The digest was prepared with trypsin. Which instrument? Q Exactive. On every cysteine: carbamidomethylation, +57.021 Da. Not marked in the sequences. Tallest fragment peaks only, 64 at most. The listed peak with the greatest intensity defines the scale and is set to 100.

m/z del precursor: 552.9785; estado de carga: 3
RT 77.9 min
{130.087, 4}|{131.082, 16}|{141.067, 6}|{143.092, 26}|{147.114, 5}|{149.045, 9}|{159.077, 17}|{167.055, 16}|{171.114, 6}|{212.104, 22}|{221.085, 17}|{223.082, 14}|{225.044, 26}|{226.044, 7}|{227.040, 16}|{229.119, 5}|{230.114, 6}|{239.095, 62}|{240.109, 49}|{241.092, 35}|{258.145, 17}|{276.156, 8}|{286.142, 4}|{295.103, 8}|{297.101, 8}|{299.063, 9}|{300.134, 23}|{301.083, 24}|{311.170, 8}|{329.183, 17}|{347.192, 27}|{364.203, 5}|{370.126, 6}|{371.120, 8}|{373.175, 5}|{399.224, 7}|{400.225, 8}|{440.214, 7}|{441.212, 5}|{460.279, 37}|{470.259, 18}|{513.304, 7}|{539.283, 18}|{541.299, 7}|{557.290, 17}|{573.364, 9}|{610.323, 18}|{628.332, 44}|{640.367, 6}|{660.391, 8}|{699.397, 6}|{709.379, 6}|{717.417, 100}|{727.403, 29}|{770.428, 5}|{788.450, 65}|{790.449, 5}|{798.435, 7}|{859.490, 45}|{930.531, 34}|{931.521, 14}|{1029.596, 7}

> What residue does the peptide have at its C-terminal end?
K (lysine).

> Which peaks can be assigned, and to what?
130.087 [y1-17], 131.082 [a2], 141.067 [b2-18], 147.114 [y1], 159.077 [b2], 171.114 [AV internal], 212.104 [b3-18], 229.119 [DL internal], 230.114 [b3], 258.145 [y2-18], 276.156 [y2], 286.142 [AVD internal], 311.170 [b4-18], 329.183 [b4], 347.192 [y3], 373.175 [SAVD internal], 399.224 [AVDL internal], 460.279 [y4], 539.283 [b6-18], 557.290 [b6], 573.364 [y5], 610.323 [b7-18], 628.332 [b7], 660.391 [y6], 699.397 [y7-18], 709.379 [b8-18], 717.417 [y7], 727.403 [b8], 788.450 [y8], 798.435 [b9], 859.490 [y9], 930.531 [y10], 1029.596 [y11]

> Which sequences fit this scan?
* ASAVDLAVAAAGSILAEK	99%